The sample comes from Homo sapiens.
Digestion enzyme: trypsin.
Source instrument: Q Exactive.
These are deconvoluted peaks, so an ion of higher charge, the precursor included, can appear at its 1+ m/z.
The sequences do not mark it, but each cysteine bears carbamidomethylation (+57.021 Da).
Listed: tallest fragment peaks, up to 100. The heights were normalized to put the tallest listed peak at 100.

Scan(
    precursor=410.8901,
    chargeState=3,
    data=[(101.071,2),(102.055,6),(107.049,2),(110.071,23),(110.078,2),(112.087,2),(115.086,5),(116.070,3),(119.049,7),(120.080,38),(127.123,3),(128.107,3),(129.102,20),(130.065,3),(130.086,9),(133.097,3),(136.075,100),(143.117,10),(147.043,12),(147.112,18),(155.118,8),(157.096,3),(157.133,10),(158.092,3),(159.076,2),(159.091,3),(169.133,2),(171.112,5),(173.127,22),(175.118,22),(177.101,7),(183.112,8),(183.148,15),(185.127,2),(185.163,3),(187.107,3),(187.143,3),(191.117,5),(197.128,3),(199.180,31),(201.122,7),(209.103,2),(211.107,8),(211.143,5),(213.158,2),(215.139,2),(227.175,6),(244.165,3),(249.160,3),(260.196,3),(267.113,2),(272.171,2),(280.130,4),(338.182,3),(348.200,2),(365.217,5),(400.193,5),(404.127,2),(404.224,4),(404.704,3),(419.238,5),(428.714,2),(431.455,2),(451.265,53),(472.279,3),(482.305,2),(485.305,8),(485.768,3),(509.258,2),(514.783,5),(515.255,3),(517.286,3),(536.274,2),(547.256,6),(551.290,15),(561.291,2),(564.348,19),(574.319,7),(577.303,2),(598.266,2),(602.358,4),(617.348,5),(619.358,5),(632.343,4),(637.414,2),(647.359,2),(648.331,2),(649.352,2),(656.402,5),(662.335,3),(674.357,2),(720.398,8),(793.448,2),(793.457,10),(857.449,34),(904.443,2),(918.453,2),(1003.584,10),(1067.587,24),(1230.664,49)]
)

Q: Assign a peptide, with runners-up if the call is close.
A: {"YPLHAIM[Oxidation]EIK": "99%"}

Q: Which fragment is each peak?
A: 147.11 -> y1 +K; 260.20 -> y2 +I; 536.27 -> y4 +M[Oxidation]E; 649.35 -> y5 +I; 720.40 -> y6 +A; 857.45 -> y7 +H; 485.77 -> y8 2+ +L; 1067.59 -> y9 +P; 348.20 -> b6 2+; 129.10 -> y1-H2O; 130.09 -> y1-NH3; 793.46 -> y7-CH4SO; 1003.58 -> y9-CH4SO; 419.24 -> internal PLHA; 102.06 -> immonium E; 110.07 -> immonium H; 136.08 -> immonium Y

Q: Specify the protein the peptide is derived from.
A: Wolframin (WFS1, O76024), residues 291 to 300.

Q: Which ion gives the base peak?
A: m/z 136.075: immonium Y, the immonium ion of tyrosine.

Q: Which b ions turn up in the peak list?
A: b6.

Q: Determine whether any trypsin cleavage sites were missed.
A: None present.